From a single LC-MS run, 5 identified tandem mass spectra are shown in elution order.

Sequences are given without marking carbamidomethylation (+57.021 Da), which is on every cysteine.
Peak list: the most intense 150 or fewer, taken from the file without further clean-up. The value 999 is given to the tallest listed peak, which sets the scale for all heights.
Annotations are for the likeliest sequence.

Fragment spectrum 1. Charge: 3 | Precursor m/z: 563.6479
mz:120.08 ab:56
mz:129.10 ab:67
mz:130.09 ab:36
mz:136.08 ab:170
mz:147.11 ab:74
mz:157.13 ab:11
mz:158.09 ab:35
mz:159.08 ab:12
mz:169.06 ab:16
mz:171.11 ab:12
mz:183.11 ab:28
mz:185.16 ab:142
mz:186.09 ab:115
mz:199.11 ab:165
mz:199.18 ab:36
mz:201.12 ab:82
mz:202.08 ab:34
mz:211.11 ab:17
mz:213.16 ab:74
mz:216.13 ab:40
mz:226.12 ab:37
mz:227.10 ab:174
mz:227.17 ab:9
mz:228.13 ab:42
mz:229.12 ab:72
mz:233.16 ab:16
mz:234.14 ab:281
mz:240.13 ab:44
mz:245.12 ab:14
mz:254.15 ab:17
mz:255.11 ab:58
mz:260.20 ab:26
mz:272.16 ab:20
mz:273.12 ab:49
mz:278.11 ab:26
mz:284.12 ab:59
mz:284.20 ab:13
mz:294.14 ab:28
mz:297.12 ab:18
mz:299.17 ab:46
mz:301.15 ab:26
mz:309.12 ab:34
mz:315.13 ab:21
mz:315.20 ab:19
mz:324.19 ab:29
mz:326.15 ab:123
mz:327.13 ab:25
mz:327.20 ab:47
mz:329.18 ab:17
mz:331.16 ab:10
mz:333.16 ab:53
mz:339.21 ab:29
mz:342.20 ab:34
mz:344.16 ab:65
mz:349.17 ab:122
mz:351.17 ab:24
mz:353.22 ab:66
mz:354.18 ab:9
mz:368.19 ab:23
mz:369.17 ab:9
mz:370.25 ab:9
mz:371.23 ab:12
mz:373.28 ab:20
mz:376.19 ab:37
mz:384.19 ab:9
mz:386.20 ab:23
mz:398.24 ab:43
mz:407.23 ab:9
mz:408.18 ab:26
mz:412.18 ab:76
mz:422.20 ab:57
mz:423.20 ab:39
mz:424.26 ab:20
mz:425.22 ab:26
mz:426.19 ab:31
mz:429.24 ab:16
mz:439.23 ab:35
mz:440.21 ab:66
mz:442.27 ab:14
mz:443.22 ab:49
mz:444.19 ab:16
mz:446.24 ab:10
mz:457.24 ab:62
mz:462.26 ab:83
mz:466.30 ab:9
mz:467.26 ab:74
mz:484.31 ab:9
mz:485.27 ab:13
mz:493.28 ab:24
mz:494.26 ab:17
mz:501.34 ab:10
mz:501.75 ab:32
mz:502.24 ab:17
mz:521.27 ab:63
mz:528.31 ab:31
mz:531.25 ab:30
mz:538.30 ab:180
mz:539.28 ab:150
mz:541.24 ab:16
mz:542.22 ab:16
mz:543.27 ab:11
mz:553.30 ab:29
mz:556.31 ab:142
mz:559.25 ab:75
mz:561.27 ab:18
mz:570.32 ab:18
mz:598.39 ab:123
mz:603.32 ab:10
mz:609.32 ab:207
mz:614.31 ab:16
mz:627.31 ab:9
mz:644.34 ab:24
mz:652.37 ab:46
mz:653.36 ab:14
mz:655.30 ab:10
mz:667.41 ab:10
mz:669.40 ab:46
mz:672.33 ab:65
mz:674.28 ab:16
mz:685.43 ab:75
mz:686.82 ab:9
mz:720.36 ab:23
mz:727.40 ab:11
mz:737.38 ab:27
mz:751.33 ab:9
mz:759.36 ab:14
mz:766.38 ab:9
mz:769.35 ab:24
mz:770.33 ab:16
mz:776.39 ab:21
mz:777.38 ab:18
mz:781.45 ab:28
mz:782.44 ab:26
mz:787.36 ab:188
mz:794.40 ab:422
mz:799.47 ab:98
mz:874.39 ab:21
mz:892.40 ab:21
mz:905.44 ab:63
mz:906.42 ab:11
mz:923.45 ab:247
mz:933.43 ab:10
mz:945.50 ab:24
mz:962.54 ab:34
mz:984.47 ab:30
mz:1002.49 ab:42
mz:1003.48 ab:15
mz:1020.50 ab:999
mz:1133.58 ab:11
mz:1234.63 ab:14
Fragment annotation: [(147.11, "y1"), (260.20, "y2"), (373.28, "y3"), (501.34, "y4"), (598.39, "y5"), (685.43, "y6"), (799.47, "y7"), (962.54, "y8"), (1234.63, "y12"), (229.12, "b2"), (342.20, "b3"), (727.40, "b8"), (129.10, "y1-H2O"), (130.09, "y1-NH3"), (484.31, "y4-NH3"), (667.41, "y6-H2O"), (781.45, "y7-H2O"), (782.44, "y7-NH3"), (945.50, "y8-NH3"), (609.32, "y12-NH3²⁺"), (211.11, "b2-H2O"), (324.19, "b3-H2O"), (201.12, "a2"), (136.08, "imm Y")]
Possible sequences:
1. EVIISGGAYNSPQILK, probability 99%
Modified residues: none
Calculated monoisotopic mass: 1687.9145 Da
Cleavages seen: 11 of 15
Protein match: Glucose-methanol-choline oxidoreductase N-terminal domain-containing protein (SMACR_05626, A0A8S8ZNN4)
Residues whose order the peaks leave open: E1-V2, S5-A8

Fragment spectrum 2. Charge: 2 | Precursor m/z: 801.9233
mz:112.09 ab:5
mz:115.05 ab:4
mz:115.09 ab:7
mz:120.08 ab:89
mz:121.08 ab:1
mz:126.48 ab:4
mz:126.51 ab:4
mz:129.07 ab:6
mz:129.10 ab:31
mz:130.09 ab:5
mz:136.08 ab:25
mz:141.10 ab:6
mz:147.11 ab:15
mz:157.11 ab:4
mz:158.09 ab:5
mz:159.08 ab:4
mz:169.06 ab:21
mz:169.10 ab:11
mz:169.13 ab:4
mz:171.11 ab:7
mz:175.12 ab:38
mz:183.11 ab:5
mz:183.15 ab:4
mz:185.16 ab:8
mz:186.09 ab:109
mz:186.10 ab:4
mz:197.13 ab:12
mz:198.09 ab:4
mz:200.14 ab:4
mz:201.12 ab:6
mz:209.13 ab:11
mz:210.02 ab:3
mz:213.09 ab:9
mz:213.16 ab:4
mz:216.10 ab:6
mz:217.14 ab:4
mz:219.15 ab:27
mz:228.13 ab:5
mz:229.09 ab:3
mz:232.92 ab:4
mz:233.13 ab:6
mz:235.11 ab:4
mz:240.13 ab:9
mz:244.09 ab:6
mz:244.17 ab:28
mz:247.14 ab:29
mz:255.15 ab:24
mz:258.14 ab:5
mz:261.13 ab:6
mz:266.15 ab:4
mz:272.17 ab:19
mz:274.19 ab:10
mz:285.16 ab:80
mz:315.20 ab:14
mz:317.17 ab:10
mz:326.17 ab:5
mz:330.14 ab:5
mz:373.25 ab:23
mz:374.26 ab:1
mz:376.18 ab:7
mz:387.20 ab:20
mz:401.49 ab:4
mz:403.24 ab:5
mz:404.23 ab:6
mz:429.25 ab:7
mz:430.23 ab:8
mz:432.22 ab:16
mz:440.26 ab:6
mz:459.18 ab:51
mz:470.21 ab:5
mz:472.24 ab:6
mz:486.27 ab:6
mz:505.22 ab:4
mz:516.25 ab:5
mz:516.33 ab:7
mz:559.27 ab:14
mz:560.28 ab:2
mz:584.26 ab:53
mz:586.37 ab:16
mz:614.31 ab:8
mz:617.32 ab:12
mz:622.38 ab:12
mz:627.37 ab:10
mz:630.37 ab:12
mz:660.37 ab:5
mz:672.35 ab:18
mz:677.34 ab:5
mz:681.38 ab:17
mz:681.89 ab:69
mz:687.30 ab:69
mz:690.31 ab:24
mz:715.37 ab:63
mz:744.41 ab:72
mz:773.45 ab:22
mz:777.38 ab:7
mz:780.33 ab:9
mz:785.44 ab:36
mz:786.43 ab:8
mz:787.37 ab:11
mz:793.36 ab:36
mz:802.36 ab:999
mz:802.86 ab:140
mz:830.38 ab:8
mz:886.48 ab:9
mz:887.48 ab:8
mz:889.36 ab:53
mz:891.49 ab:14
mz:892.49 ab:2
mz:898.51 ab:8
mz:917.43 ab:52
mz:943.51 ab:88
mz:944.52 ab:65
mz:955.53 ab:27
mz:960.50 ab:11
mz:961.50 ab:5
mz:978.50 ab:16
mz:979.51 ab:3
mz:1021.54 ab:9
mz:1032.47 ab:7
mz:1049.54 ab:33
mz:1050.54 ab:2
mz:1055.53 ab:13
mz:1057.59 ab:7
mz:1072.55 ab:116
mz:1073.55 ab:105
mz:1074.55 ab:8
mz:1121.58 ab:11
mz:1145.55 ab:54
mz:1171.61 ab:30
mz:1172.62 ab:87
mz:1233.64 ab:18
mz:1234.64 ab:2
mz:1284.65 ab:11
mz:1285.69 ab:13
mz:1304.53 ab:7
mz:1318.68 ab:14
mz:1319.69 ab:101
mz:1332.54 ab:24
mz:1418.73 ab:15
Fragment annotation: [(175.12, "y1"), (274.19, "y2"), (373.25, "y3"), (586.37, "y5"), (886.48, "y7"), (943.51, "y8"), (1072.55, "y9"), (1171.61, "y10"), (1318.68, "y11"), (186.09, "b2"), (285.16, "b3"), (432.22, "b4"), (157.11, "y1-H2O"), (1055.53, "y9-NH3"), (169.06, "b2-NH3"), (158.09, "a2"), (404.23, "a4"), (376.18, "int. FVE"), (112.09, "imm R-NH3"), (120.08, "imm F"), (121.08, "imm F isotope"), (374.26, "y3 isotope"), (887.48, "y7 isotope"), (944.52, "y8 isotope"), (1073.55, "y9 isotope")]
Possible sequences:
1. GQVFVEGNWNVVVR, probability 99%
Modified residues: none
Calculated monoisotopic mass: 1601.8314 Da
Cleavages seen: 10 of 13
Protein match: Uncharacterized protein (SMACR_04238, A0A8S8ZR18)
Residues whose order the peaks leave open: G1-Q2, N8-W9, N10-V11
Probable co-eluting peptide: RVFINNFSAAGGNTGILLEDAPK, 3+, precursor 802.09. Ions: y1 147.11, y2 244.17, y3 315.20, b3 403.24, y4 430.23, b4 516.33, y5 559.27, b5 630.37, y6 672.35, b6 744.41, y7 785.44, b9 1049.54

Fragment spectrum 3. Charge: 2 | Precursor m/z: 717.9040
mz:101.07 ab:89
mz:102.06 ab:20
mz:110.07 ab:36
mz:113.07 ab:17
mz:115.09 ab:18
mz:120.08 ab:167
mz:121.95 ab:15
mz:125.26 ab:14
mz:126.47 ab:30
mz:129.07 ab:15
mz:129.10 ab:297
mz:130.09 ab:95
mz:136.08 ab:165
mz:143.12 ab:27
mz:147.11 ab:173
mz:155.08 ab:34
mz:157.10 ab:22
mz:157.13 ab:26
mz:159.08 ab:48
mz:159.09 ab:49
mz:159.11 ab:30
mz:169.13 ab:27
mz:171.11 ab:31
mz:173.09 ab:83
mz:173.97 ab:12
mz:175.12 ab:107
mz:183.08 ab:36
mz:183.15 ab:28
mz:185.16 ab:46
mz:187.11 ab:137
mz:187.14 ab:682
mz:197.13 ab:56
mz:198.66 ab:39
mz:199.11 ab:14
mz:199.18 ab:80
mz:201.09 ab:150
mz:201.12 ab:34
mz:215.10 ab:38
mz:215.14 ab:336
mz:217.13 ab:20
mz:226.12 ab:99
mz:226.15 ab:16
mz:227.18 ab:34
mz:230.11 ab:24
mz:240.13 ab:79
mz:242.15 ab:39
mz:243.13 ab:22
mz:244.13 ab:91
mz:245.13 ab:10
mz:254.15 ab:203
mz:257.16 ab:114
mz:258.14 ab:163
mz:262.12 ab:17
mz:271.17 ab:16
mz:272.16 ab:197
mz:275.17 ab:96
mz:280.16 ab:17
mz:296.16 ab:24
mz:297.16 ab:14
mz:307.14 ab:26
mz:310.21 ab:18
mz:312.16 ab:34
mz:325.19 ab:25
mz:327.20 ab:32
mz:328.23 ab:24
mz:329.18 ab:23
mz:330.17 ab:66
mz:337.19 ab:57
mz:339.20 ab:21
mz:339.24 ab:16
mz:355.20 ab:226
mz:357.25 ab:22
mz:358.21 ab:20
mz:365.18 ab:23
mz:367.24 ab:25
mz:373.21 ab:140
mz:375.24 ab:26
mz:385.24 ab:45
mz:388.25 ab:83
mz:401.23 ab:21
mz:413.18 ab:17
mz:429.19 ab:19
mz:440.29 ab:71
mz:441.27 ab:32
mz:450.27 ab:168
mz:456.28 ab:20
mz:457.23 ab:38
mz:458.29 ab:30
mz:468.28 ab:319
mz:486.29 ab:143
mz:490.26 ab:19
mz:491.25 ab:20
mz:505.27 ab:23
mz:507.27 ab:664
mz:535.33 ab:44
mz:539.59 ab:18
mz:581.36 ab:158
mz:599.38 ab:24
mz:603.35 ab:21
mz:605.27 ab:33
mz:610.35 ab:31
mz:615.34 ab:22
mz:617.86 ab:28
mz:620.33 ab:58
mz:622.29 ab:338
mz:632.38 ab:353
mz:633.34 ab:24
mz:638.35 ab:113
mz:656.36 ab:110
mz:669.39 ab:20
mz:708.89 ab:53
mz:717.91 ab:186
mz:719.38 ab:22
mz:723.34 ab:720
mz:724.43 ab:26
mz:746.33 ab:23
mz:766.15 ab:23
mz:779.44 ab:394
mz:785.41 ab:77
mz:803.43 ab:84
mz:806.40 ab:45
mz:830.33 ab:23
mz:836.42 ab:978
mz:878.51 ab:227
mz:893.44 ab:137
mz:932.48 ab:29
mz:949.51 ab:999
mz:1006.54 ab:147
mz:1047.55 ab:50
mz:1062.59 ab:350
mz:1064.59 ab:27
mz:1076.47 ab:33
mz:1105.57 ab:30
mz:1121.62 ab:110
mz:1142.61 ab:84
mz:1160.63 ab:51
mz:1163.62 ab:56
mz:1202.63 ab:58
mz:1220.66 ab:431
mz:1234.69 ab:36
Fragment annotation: [(147.11, "y1"), (275.17, "y2"), (388.25, "y3"), (535.33, "y4"), (632.38, "y5"), (779.44, "y6"), (878.51, "y7"), (1121.62, "y9"), (617.86, "y10²⁺"), (201.09, "b2"), (429.19, "b4"), (656.36, "b6"), (803.43, "b7"), (1047.55, "b9"), (1160.63, "b10"), (129.10, "y1-H2O"), (130.09, "y1-NH3"), (257.16, "y2-H2O"), (258.14, "y2-NH3"), (615.34, "y5-NH3"), (183.08, "b2-H2O"), (296.16, "b3-H2O"), (638.35, "b6-H2O"), (785.41, "b7-H2O"), (1142.61, "b10-H2O"), (102.06, "a1"), (173.09, "a2"), (708.89, "precursor-H2O²⁺"), (358.21, "int. PFL"), (375.24, "int. KVF"), (456.28, "int. LDKV"), (490.26, "int. DKVF"), (101.07, "imm Q"), (120.08, "imm F")]
Possible sequences:
1. EALDKVFPFLQK, probability 99%
Modified residues: none
Calculated monoisotopic mass: 1433.7919 Da
Cleavages seen: 10 of 11
Protein match: 6-phosphogluconate dehydrogenase, decarboxylating (SMACR_01516, A0A8S8ZE71)
Residues whose order the peaks leave open: E1-A2

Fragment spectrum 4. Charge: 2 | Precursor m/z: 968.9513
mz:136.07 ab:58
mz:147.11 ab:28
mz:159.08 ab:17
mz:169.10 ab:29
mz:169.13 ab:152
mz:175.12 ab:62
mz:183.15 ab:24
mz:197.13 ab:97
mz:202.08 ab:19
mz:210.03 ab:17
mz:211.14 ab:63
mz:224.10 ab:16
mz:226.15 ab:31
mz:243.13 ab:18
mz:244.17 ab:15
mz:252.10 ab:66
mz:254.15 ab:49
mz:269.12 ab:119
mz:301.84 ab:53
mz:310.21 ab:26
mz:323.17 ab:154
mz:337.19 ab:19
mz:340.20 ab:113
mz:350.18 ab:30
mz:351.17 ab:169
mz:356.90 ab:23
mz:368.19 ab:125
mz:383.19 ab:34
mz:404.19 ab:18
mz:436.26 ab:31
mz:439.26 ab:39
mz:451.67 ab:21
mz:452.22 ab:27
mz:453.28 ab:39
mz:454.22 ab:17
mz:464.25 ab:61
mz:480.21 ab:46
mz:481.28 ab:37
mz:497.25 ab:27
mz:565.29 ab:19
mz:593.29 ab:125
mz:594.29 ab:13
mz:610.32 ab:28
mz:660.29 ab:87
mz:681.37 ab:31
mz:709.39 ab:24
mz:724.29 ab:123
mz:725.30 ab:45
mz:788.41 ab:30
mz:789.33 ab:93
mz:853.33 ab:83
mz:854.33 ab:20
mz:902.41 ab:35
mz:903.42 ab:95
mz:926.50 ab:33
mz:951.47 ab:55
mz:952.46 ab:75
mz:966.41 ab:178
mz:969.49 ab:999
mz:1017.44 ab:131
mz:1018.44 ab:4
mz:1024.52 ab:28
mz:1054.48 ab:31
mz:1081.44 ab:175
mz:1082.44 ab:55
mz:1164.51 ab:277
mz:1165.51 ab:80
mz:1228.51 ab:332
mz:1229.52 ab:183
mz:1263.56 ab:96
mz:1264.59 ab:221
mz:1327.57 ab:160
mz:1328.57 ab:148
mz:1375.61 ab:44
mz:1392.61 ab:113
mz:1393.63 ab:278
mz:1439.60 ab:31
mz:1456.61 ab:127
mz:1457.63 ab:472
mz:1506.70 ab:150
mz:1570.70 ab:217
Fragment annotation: [(175.12, "y1"), (724.29, "y6"), (853.33, "y7"), (966.41, "y8"), (1081.44, "y9"), (1228.51, "y10"), (1327.57, "y11"), (1456.61, "y12"), (269.12, "b3"), (368.19, "b4"), (481.28, "b5"), (610.32, "b6"), (709.39, "b7"), (660.29, "y6-CH4SO"), (789.33, "y7-CH4SO"), (902.41, "y8-CH4SO"), (1017.44, "y9-CH4SO"), (1164.51, "y10-CH4SO"), (1439.60, "y12-NH3"), (903.42, "y16-NH3²⁺"), (252.10, "b3-NH3"), (350.18, "b4-H2O"), (351.17, "b4-NH3"), (464.25, "b5-NH3"), (593.29, "b6-NH3"), (340.20, "a4"), (453.28, "a5"), (254.15, "int. GPV"), (310.21, "int. PVI"), (439.26, "int. PVIE"), (594.29, "b6-NH3 isotope"), (854.33, "y7 isotope"), (1018.44, "y9-CH4SO isotope"), (1082.44, "y9 isotope"), (1165.51, "y10-CH4SO isotope"), (1229.52, "y10 isotope"), (1328.57, "y11 isotope")]
Possible sequences:
1. NGPVIEVFDIEGSEEM[Oxidation]R, probability 99%
Modified residues: oxidation on M16
Calculated monoisotopic mass: 1935.8884 Da
Cleavages seen: 10 of 16
Protein match: NAD-specific glutamate dehydrogenase (SMACR_01896, A0A8S8ZTD9)
Residues whose order the peaks leave open: N1-P3, G12-M16

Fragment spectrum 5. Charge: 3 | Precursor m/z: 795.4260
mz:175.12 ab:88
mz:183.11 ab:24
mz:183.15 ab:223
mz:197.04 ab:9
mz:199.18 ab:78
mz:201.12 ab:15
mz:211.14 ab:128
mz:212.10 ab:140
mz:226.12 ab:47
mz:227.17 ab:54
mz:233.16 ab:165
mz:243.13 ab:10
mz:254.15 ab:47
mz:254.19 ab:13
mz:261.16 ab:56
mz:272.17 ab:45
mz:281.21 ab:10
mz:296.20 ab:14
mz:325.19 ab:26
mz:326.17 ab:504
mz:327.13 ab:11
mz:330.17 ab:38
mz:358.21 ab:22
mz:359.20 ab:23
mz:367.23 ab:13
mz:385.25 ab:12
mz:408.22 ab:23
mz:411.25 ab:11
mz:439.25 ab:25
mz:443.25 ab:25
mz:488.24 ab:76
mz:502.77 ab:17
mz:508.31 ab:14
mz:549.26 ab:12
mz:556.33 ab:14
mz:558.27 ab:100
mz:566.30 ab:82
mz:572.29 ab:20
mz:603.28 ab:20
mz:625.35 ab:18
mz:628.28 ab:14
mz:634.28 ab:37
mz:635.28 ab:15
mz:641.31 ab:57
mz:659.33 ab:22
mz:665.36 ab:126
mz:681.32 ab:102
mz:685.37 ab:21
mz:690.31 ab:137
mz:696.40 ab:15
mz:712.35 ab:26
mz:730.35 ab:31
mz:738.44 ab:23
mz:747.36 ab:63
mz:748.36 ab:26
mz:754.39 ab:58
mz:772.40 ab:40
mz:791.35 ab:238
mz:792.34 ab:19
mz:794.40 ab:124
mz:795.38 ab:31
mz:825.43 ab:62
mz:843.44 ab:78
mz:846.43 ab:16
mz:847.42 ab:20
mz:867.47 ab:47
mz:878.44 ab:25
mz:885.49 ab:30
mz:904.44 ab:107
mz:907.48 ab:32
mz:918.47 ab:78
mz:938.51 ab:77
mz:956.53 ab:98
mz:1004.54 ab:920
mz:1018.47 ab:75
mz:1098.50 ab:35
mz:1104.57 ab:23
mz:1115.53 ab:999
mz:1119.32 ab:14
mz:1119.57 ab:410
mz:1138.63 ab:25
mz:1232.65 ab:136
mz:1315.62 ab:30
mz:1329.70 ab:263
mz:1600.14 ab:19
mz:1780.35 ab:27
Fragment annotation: [(175.12, "y1"), (272.17, "y2"), (359.20, "y3"), (488.24, "y4"), (603.28, "y5"), (690.31, "y6"), (791.35, "y7"), (904.44, "y8"), (1018.47, "y9"), (1115.53, "y10"), (558.27, "y10²⁺"), (1315.62, "y12"), (227.17, "b2"), (443.25, "b4"), (556.33, "b5"), (685.37, "b6"), (772.40, "b7"), (885.49, "b8"), (956.53, "b9"), (1098.50, "y10-NH3"), (549.26, "y10-H2O²⁺"), (296.20, "b3-H2O"), (754.39, "b7-H2O"), (867.47, "b8-H2O"), (938.51, "b9-H2O"), (1138.63, "b11-H2O"), (199.18, "a2"), (325.19, "int. IPN"), (330.17, "int. LSE")]
Possible sequences:
1. ILSEIESLALSIPNLTSDESPR, probability 99%
Modified residues: none
Calculated monoisotopic mass: 2383.2482 Da
Cleavages seen: 18 of 21
Protein match: serine--tRNA ligase (SMACR_09365, A0A8S8ZKW8)
Residues whose order the peaks leave open: S3-E4, S11-I12

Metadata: The sample was sourced from Sordaria macrospora. Digest: trypsin.